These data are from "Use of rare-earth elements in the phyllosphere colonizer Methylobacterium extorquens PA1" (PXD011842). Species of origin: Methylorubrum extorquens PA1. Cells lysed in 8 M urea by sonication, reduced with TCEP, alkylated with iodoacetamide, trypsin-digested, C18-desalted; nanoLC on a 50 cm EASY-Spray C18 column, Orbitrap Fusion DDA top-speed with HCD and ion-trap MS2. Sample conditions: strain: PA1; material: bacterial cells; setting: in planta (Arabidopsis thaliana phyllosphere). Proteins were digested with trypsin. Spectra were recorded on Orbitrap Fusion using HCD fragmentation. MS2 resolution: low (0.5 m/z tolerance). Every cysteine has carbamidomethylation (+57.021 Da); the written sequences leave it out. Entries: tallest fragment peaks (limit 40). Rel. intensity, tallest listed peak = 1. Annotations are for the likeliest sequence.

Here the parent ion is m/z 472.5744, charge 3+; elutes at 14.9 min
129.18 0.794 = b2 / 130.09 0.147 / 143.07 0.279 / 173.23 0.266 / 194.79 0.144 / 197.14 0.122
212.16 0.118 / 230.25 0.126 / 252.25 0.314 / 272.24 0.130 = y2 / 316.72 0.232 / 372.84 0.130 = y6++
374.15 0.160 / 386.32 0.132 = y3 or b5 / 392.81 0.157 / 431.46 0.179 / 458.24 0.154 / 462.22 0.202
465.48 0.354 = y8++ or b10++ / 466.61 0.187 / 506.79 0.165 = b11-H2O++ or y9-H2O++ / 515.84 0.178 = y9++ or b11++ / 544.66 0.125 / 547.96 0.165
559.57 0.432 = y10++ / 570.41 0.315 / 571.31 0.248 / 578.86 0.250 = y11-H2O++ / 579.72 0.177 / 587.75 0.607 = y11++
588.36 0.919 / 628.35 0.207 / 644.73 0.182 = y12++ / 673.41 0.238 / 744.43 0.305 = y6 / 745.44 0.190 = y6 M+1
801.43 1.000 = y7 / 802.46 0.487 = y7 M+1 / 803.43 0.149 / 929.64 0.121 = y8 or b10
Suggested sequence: AGLGSTKGPCTNPR, probability 0.99
Chemical formula: C57H98N20O20S
Explained intensity: 51%
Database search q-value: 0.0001
Order not fixed by the main ion series: A1-G2, S5-K7, P9-N12, P13-R14